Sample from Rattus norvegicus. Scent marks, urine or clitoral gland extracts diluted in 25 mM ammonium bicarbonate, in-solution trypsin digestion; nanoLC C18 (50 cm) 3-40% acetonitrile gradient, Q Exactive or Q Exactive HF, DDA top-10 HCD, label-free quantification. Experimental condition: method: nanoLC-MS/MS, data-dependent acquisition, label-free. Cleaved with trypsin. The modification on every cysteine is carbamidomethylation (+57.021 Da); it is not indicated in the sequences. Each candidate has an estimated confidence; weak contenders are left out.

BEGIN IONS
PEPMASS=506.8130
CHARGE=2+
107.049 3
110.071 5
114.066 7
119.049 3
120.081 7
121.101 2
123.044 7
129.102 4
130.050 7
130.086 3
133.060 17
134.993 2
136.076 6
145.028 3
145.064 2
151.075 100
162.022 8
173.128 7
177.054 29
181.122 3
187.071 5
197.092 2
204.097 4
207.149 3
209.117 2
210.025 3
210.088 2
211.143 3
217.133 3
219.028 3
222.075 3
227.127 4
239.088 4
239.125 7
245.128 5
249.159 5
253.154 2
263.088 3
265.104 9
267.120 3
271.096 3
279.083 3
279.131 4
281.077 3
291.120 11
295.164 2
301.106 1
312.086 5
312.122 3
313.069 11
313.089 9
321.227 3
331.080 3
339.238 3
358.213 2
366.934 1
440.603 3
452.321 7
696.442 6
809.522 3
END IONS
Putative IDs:
  KPLLPFIAN, 75%
  something unlisted, 25%
Neutral mass: 1011.611 Da
Annotation:
133.060	y1
204.097	y2
339.238	b3
452.321	b4
696.442	b6
809.522	b7
187.071	y2-NH3
321.227	b3-H2O
120.081	Imm-F